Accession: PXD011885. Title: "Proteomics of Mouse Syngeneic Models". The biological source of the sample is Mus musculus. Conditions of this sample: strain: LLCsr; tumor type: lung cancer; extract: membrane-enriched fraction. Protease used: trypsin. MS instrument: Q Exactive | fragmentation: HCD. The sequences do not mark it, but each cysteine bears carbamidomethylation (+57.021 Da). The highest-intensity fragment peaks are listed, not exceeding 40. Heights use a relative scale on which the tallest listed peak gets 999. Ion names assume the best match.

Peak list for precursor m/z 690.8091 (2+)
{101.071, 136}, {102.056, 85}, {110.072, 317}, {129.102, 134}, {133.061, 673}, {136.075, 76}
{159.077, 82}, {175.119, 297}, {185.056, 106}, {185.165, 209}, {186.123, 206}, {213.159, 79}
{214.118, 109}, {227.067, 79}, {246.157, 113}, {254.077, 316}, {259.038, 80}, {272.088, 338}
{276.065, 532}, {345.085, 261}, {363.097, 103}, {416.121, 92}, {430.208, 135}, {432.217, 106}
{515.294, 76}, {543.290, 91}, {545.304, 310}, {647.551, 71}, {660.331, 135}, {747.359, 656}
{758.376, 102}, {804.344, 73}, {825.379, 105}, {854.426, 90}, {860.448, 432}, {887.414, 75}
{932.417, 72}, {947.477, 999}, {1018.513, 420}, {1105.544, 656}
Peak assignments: 175.119 y1, 432.217 y3, 545.304 y4, 660.331 y5, 747.359 y6, 860.448 y7, 947.477 y8, 1018.513 y9, 1105.544 y10, 276.065 b2, 363.097 b3, 345.085 b3-H2O, 416.121 b4-H2O, 159.077 int(SA), 101.071 immonium Q, 102.056 immonium E
Peptide: DCSASLSDLQER
Conf.: confident, 99%
Molecular formula: C53H89N17O24S | Bond coverage: 9 of 11